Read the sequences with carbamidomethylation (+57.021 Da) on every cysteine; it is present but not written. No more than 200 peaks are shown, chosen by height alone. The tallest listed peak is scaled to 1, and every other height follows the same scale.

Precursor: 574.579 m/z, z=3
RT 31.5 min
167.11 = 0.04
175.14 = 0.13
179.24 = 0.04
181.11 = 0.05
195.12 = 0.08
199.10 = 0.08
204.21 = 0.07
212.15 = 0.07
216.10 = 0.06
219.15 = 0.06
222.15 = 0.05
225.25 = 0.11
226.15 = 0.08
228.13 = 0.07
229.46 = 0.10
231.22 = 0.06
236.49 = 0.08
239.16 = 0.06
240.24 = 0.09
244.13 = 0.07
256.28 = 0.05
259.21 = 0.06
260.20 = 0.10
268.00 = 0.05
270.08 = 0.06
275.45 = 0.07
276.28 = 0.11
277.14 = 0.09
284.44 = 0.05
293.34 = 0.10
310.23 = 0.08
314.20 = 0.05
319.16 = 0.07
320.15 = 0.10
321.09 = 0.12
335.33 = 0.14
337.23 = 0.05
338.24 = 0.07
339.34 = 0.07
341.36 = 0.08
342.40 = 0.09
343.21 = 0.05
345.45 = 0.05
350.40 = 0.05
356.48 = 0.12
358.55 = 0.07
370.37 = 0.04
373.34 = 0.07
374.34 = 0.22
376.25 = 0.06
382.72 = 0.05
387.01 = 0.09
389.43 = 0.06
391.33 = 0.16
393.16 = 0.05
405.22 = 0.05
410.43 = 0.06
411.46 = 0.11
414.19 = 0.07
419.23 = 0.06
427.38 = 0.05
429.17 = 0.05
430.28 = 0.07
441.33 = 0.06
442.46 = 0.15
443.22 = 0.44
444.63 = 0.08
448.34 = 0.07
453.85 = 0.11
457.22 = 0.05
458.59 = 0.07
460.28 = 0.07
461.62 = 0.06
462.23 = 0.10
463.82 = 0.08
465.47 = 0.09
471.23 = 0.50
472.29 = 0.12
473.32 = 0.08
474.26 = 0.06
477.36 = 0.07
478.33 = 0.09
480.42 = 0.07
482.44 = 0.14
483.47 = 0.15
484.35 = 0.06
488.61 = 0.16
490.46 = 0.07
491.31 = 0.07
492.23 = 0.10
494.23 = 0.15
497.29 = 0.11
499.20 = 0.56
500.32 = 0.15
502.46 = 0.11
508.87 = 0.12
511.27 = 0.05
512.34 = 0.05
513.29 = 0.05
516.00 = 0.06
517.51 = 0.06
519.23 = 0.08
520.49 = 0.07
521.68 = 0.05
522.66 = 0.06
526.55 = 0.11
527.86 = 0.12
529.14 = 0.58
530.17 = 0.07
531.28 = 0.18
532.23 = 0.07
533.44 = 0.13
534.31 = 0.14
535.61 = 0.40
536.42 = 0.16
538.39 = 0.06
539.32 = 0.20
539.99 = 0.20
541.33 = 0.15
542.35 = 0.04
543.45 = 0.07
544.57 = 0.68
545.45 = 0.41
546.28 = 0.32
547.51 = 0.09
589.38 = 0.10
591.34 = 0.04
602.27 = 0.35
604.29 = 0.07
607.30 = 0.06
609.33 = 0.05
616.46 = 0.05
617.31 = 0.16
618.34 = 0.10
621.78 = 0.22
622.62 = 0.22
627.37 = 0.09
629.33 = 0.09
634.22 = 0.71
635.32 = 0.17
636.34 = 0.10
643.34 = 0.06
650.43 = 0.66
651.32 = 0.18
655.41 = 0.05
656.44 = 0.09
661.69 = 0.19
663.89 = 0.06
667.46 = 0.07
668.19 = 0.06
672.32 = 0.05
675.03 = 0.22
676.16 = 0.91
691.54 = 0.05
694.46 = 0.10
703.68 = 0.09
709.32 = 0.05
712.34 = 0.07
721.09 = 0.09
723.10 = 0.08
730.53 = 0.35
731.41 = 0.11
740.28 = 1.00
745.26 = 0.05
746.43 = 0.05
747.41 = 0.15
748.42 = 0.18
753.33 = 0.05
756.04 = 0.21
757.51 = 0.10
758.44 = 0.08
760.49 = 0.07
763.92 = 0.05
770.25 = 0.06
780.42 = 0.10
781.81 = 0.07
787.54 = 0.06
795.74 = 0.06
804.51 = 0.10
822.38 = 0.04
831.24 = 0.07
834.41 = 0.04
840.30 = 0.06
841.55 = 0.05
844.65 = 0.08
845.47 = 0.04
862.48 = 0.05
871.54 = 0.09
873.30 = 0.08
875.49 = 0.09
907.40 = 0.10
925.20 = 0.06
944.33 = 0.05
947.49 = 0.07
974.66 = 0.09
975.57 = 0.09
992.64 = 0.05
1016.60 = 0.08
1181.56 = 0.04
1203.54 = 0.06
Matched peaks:
| m/z | ion |
|---|---|
| 175.14 | y1 +R |
| 335.33 | y2 +C |
| 529.14 | y4 +GH |
| 747.41 | y5 +W(diox) |
| 374.34 | y5++ |
| 471.23 | y7++ +GH |
| 544.57 | y8++ +F |
| 1203.54 | y9 +D |
| 602.27 | y9++ |
| 676.16 | y10++ +F |
| 740.28 | y11++ +K |
| 804.51 | y12++ +E |
| 244.13 | b2 +NE |
| 519.23 | b4 +KF |
| 260.20 | b4++ |
| 634.22 | b5 +D |
| 391.33 | b6++ +F |
| 694.46 | b11++ |
| 530.17 | y4 isotope |
| 635.32 | b5 isotope |
Assignment: NEKFDFGHW(diox)GHCR, probability 90%
Calculated mass: 1720.7165 Da
Intensity explained: 26%
Cleavages seen: 10 of 12
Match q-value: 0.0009
Neutral mass: 1720.715 Da
Order taken from the database: G7-H8, G10-H11

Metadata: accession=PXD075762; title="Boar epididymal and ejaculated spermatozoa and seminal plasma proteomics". organism=Sus scrofa domesticus. The sample: strain: Pietrain; material: ejaculated spermatozoa; health: mature fertile; fraction: gel band 19; extract: SDS extraction, SDS-PAGE in-gel tryptic digest. Digestion of the proteins employed trypsin. MS instrument: LTQ Orbitrap Velos | fragmentation: CID. Low-resolution MS/MS; allow 0.5 m/z on fragment masses.